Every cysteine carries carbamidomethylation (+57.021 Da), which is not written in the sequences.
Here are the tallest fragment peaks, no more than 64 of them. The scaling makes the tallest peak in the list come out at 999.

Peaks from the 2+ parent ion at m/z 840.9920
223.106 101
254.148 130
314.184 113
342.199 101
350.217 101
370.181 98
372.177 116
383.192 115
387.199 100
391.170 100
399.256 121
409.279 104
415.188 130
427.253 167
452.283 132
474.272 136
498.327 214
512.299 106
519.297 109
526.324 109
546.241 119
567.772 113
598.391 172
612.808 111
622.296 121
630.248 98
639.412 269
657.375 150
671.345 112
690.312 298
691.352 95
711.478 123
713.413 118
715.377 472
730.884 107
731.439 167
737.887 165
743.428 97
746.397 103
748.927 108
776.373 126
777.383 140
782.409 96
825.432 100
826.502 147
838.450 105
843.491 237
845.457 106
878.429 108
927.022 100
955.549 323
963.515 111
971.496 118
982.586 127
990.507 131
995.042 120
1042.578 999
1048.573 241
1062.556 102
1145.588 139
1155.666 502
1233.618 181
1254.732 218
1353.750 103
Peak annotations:
mz,ion
383.19,int(DLPG)
427.25,b4
498.33,a5
526.32,b5
598.39,y6
639.41,b6
711.48,y7
748.93,y14^2+
826.50,y8
955.55,y9
1042.58,y10
1155.67,y11
1254.73,y12
Match: LALEVLSEDLPGILAK [confident, 99%]
Chemical formula: C77H133N17O24
Theoretical neutral mass: 1679.9709 Da
Share of listed intensity explained: 34%
Bond coverage: 8 of 15
Neutral mass: 1679.969 Da

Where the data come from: The specimen is from Arabidopsis thaliana. Enzyme used for proteolysis: trypsin. Analysis was carried out on maXis.